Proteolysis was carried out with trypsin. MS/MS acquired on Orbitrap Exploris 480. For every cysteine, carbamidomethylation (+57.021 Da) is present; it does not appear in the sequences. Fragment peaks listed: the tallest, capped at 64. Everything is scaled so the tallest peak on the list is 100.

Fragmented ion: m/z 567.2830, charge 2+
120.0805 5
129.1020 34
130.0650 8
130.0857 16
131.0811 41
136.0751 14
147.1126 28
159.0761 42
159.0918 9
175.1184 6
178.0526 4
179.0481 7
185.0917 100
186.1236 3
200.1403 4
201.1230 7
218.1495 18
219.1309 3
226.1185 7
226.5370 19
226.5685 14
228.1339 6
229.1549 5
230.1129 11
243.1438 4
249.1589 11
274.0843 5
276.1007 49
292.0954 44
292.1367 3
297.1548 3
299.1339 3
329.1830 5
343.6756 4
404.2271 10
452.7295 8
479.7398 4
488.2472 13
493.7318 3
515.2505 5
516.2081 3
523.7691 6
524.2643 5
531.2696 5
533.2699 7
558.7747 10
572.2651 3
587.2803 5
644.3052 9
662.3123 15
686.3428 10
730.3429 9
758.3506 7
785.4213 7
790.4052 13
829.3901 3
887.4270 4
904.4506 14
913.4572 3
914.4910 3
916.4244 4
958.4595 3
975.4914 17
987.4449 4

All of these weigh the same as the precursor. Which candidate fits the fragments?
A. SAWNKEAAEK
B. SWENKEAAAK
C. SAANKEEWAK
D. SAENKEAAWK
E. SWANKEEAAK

C, that is, SAANKEEWAK.

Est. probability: 0.99
Fragment matches: y1 147.1126; y2 218.1495; y3 404.2271; y4 533.2699; y5 662.3123; y6 790.4052; y7 904.4506; y7 2+ 452.7295; y8 975.4914; y8 2+ 488.2472; y9 2+ 523.7691; b2 159.0761; b3 230.1129; b7 730.3429; b9 987.4449; y1-H2O 129.1020; y1-NH3 130.0857; y2-H2O 200.1403; y2-NH3 201.1230; y5-H2O 644.3052; y7-NH3 887.4270; y8-NH3 958.4595; y8-NH3 2+ 479.7398; y9-NH3 2+ 515.2505; a2 131.0811; precursor-NH3 2+ 558.7747; NK internal 243.1438; EEWA internal 516.2081; imm(W) 159.0918